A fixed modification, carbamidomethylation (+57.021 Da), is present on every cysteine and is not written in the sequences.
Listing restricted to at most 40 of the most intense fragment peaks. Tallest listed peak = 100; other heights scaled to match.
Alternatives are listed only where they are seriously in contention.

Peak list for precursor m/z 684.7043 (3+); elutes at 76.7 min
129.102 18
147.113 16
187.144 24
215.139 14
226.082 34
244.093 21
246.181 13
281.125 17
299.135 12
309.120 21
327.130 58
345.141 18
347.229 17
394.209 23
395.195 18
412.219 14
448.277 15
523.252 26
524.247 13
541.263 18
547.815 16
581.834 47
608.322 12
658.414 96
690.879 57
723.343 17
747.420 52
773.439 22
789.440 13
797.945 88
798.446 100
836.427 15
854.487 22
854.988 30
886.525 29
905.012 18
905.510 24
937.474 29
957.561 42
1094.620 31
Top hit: ENTLTLGTQHALDPLTTVK 0.99
Modifications: none; Formula: C89H150N24O31; Monoisotopic mass: 2051.0899 Da; Explained intensity: 76%; Cleavages seen: 14 of 18; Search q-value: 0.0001; Order not fixed by the main ion series: E1-N2, G7-Q9, P14-L15
Fragment annotation: 147.113 = y1, 246.181 = y2, 347.229 = y3, 448.277 = y4, 658.414 = y6, 773.439 = y7, 886.525 = y8, 957.561 = y9, 1094.620 = y10, 547.815 = y10++, 690.879 = y13++, 747.420 = y14++, 797.945 = y15++, 854.487 = y16++, 905.012 = y17++, 244.093 = b2, 345.141 = b3, 129.102 = y1-H2O, 226.082 = b2-H2O, 327.130 = b3-H2O, 541.263 = b5-H2O, 187.144 = internal TL-CO, 215.139 = internal TL, 798.446 = y15++ iso1, 854.988 = y16++ iso1, 905.510 = y17++ iso1

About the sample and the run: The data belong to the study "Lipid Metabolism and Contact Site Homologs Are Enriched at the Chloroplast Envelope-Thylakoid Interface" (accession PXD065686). Sample: Lathyrus oleraceus. Protease: trypsin. Acquired on Orbitrap Eclipse.